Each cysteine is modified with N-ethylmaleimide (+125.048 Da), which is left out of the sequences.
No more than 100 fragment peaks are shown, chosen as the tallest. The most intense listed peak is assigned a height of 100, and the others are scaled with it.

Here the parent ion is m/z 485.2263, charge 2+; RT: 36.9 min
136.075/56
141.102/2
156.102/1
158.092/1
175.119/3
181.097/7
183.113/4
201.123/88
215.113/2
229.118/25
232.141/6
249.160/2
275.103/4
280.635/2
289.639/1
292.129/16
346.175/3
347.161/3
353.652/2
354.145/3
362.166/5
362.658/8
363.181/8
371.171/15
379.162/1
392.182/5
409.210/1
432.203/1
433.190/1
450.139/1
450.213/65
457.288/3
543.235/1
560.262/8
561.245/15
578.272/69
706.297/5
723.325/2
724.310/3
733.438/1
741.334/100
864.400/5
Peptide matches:
1. DLYQSMGR (high)
Error: -0.5 ppm
Explained intensity: 91%
Precursor neutral mass: 968.438 Da
Residues whose order the peaks leave open: D1-L2
Fragment matches:
136.08,immonium Y
158.09,y1-NH3
175.12,y1
201.12,a2
215.11,y2-NH3
229.12,b2
232.14,y2
280.64,y5-H2O++
289.64,y5++
292.13,internal YQ
362.17,y6-H2O++
362.66,y6-NH3++
363.18,y3
371.17,y6++
379.16,internal YQS
392.18,b3
432.20,y4-H2O
433.19,y4-NH3
450.21,y4
560.26,y5-H2O
561.25,y5-NH3
578.27,y5
723.33,y6-H2O
724.31,y6-NH3
741.33,y6

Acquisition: Species in the dataset: Yarrowia lipolytica and Rhodotorula toruloides. Experimental condition: strain: IFO0880; material: cells; method: label-free data-dependent acquisition, Orbitrap Fusion Lumos. Proteolysis: trypsin. Acquired with HCD fragmentation.